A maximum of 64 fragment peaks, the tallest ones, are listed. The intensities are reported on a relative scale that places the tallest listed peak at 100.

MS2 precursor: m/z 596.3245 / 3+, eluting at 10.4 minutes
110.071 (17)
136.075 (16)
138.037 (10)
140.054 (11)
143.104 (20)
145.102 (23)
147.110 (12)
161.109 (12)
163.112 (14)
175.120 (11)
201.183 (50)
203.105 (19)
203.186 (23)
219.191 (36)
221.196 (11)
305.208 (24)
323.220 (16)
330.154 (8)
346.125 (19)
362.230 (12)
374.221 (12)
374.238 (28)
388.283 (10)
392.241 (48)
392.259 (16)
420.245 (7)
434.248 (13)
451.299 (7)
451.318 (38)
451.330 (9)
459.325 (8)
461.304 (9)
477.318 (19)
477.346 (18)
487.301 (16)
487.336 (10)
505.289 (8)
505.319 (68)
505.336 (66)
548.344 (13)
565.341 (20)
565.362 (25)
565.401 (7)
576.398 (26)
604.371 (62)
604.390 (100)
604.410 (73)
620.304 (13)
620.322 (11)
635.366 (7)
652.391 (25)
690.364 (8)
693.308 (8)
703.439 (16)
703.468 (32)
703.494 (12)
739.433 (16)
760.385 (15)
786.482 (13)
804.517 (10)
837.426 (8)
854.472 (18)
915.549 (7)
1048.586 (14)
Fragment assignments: y1 = 451.318; y2 = 565.362; y3 = 652.391; y4 = 739.433; b1 = 392.241; b2 = 505.336; b3 = 604.390; b4 = 703.468; b5 = 804.517; b7 = 1048.586; y2-NH3 = 548.344; y3-NH3 = 635.366; y5-NH3 = 837.426; b6-H2O = 915.549; a3 = 576.398; int TED = 346.125
Interpretation: (+304.21)-SLVVTEDSSNK(+304.21) (high)
Chemical formula: C62[13C]14H131N19[15N]2O27
Calculated monoisotopic mass: 1785.9934 Da
Mass error: -23.3 ppm
Explained intensity: 34%
Bonds covered: 9 of 10
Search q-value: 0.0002
Precursor neutral mass: 1785.952 Da
Order not shown by the fragments: E6-D7

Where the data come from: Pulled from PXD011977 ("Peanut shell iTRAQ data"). Organism of origin: Arachis hypogaea. The sample: run type: fraction series; material: shell; extract: high-pH reversed-phase peptide fraction; itraq channels: mixed treatment conditions. The proteins had been digested by trypsin. The mass spectrometer was TripleTOF 5600.